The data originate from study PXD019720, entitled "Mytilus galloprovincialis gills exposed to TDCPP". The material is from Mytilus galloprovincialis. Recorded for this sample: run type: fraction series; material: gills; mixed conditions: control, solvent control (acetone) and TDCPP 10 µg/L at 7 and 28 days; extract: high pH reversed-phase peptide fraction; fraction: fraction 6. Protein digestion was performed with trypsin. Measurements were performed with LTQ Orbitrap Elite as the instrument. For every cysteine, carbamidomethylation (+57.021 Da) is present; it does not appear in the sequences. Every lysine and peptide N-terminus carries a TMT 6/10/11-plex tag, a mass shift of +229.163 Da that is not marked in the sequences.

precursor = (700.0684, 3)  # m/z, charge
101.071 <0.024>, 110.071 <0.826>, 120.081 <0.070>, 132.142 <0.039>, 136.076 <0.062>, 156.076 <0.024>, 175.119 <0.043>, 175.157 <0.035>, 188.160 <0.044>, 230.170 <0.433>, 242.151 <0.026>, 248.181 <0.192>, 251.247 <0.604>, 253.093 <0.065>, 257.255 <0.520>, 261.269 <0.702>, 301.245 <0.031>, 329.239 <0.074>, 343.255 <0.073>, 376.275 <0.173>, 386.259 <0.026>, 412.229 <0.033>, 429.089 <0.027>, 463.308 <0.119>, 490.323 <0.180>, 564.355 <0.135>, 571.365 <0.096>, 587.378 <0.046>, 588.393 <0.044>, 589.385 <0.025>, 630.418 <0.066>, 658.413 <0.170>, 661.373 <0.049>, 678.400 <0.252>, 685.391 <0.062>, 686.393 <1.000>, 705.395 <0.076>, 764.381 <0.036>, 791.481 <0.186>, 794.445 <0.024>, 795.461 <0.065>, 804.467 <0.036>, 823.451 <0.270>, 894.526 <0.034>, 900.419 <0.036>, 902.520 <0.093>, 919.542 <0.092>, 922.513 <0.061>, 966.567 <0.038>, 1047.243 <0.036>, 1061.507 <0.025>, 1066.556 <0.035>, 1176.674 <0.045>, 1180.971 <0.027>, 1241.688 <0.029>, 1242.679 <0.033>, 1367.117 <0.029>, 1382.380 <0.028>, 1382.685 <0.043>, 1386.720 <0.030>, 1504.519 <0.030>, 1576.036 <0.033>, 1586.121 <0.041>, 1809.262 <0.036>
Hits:
* VLEDHVGSIQLNTSK 0.99
Modified residues: only the fixed ones
Elemental formula: C86[13C]8H158N22[15N]2O29
Intensity explained: 53%
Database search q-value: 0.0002
Protein: Androglobin (MGAL_10B065436, A0A8B6EPP0)
Protein's organism: Mytilus galloprovincialis
Residues the ladder does not order: L2-E3, G7-I9
Annotation: 101.071 [Q immonium], 110.071 [H immonium], 230.170 [whole tag], 242.151 [int. IQ], 253.093 [int. DH], 301.245 [a(1)+], 329.239 [b(1)+], 376.275 [y(1)+], 412.229 [b(5)++], 463.308 [y(2)+], 564.355 [y(3)+], 571.365 [b(3)+], 661.373 [y(4)-NH3+], 678.400 [y(4)+], 686.393 [b(4)+], 791.481 [y(5)+], 795.461 [a(5)+], 823.451 [b(5)+], 894.526 [a(6)+], 902.520 [y(6)-NH3+], 919.542 [y(6)+], 922.513 [b(6)+], 1176.674 [y(9)+]